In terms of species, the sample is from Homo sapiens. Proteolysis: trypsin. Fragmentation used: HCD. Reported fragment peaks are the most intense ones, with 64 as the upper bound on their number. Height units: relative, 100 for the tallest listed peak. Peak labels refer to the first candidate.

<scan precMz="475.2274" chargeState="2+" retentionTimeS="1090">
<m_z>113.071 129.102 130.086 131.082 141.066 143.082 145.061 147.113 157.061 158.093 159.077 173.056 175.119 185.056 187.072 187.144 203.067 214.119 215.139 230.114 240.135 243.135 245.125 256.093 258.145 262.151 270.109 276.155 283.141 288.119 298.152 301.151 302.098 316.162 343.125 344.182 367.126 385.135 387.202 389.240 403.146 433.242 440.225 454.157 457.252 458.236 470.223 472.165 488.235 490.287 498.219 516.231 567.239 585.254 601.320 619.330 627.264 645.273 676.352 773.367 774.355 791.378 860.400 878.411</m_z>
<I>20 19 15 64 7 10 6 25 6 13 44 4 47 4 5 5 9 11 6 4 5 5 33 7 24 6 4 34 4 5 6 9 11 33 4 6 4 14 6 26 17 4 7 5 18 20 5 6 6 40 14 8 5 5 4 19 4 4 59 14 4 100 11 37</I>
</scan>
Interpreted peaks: 129.102 = y(1)-H2O | 130.086 = y(1)-NH3 | 131.082 = a(2) | 141.066 = b(2)-H2O | 145.061 = internal N(+0.98)G-CO | 147.113 = y(1) | 159.077 = b(2) | 173.056 = internal N(+0.98)G | 185.056 = internal SN(+0.98)-H2O | 187.072 = internal GE | 187.144 = internal TL-CO | 203.067 = internal SN(+0.98) | 215.139 = internal TL | 243.135 = internal LE | 256.093 = b(3)-H2O | 258.145 = y(2)-H2O | 270.109 = internal GET-H2O | 276.155 = y(2) | 288.119 = internal GET | 302.098 = internal N(+0.98)GE | 344.182 = internal ETL | 389.240 = y(3) | 403.146 = internal N(+0.98)GET | 490.287 = y(4) | 601.320 = y(5)-H2O | 619.330 = y(5) | 676.352 = y(6) | 773.367 = y(7)-H2O | 774.355 = y(7)-NH3 | 791.378 = y(7) | 860.400 = y(8)-H2O | 878.411 = y(8)
Peptide matches:
* ASN(+0.98)GETLEK (prob. 99%)
Mods: deamidation on N3; Molecular formula: C38H64N10O18; Intensity explained: 65%; Bonds covered: 8 of 8; Protein match: Migration and invasion enhancer 1 (MIEN1, Q9BRT3); Location: 96-104; Order taken from the database: none